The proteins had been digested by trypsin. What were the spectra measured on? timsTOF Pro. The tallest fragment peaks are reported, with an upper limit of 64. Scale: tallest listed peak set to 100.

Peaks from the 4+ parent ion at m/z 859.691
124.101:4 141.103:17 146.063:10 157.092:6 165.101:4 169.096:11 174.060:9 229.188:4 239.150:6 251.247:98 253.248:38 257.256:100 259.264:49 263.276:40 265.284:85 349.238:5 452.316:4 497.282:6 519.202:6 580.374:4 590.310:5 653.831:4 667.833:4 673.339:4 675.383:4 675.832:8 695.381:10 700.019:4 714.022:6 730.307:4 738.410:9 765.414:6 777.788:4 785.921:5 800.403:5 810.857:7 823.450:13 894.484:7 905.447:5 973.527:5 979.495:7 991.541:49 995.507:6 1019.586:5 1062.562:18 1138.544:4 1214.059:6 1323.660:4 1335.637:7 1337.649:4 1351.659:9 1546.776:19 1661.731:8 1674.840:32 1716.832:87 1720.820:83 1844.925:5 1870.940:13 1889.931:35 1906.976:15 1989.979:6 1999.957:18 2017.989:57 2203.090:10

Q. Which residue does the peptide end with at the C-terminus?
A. Lysine, symbol K.

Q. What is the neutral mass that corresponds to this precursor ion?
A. The calculation (m/z − 1.00728) × 4 returns 3434.735 Da.

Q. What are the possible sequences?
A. [Acetyl]-MEEGGRDK[TMTpro]TPVQSQQPSATAPAGADEK[TMTpro], 98%

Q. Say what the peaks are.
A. y2 at 580.374, y3 at 695.381, y5 at 823.450, y6 at 894.484, y7 at 991.541, y8 at 1062.562, b1 at 174.060, b9++ at 675.832, b11 at 1546.776, b12 at 1674.840, b14 at 1889.931, b15 at 2017.989, b15+++ at 673.339, b23++ at 1335.637, y7-H2O at 973.527, b15-H2O at 1999.957, a1 at 146.063